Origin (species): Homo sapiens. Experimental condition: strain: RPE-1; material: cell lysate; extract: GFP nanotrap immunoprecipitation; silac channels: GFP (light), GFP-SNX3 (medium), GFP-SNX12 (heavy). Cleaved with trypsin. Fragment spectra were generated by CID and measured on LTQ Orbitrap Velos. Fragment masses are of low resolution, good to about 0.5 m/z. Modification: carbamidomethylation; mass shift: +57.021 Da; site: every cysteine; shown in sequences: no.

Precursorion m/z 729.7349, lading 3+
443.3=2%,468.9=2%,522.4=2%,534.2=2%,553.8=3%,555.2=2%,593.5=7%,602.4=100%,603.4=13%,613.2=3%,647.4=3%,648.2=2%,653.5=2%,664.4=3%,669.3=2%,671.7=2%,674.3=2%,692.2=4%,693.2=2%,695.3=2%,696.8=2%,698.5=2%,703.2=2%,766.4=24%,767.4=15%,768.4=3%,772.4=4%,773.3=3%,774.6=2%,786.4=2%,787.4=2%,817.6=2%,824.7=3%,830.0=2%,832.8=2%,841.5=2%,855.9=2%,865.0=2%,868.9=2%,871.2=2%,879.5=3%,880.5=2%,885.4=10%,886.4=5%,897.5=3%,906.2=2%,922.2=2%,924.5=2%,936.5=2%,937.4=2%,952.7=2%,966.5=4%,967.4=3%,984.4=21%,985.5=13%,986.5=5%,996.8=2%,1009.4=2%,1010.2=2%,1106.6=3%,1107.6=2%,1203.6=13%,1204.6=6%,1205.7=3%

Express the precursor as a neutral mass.
It is 2186.183 Da, since (m/z − 1.00728) × 3 gives that value.

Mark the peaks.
{"y10": 1106.6, "y10²⁺": 553.8, "y11": 1203.6, "y11²⁺": 602.4, "b7": 772.4, "b8": 885.4, "b9": 984.4, "b9-H2O": 966.5, "b8 M+1": 886.4, "b9-H2O M+1": 967.4, "b9 M+1": 985.5, "y11 M+1": 1204.6}

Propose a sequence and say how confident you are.
  GHFTSLELVPPSTLTTTHLK[+8.0142] (99%)